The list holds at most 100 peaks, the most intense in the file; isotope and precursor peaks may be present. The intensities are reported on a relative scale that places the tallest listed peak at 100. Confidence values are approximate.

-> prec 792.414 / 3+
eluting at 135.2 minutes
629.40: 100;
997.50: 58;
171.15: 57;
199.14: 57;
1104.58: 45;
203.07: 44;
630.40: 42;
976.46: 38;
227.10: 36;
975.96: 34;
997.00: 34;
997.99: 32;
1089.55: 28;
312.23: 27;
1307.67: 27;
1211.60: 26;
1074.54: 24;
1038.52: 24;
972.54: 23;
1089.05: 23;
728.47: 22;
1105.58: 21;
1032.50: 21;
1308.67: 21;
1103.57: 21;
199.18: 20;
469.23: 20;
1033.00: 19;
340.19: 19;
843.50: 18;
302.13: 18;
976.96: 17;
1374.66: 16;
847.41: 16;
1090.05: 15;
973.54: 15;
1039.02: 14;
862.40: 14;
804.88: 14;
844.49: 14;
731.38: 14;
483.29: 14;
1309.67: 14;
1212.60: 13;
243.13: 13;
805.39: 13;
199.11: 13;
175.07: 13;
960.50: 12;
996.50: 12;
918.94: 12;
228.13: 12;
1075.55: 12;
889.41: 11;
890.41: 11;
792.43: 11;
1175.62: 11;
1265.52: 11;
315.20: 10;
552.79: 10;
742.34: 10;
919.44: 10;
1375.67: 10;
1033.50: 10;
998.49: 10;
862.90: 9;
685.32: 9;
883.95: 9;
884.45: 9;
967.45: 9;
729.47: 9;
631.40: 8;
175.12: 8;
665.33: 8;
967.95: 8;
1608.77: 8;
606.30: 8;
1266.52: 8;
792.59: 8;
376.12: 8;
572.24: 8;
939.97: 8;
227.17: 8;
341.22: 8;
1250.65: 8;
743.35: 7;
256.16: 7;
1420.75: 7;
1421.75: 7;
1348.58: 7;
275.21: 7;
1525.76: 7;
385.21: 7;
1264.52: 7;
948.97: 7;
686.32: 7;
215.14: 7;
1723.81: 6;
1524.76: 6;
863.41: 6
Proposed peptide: VVLINLDSFYHNLTEEELAR
Assignment confidence: very strong
Modified residues: none; Formula: C107H167N27O34; Matched intensity: 35%; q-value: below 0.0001; Protein: Uridine kinase-like protein 4 (UKL4, O65583); Residues: 78-97; Taxon: Arabidopsis thaliana; Residues the ladder does not order: S8-F9, T14-A19
Fragment matches: 175.12 -> y1, 847.41 -> y7, 960.50 -> y8, 1074.54 -> y9, 1211.60 -> y10, 606.30 -> y10^2, 1374.66 -> y11, 1608.77 -> y13, 804.88 -> y13^2, 862.40 -> y14^2, 918.94 -> y15^2, 975.96 -> y16^2, 1032.50 -> y17^2, 1089.05 -> y18^2, 199.14 -> b2, 312.23 -> b3, 967.45 -> y16-NH3^2, 171.15 -> a2, 805.39 -> y13^2 13C, 862.90 -> y14^2 13C, 919.44 -> y15^2 13C, 967.95 -> y16-NH3^2 13C, 976.46 -> y16^2 13C, 976.96 -> y16^2 13C2, 1033.00 -> y17^2 13C, 1033.50 -> y17^2 13C2, 1075.55 -> y9 13C, 1089.55 -> y18^2 13C, 1090.05 -> y18^2 13C2, 1212.60 -> y10 13C, 1375.67 -> y11 13C

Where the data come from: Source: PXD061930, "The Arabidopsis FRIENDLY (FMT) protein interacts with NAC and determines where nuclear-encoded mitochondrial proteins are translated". The biological material was derived from Arabidopsis thaliana. The sample: material: seedlings; time: 8 days growth, 6 h biotin labelling; medium: liquid medium; extract: streptavidin-purified biotinylated proteins, on-bead trypsin digest. Digestion protease: trypsin. Instrument for these spectra: Q Exactive Plus.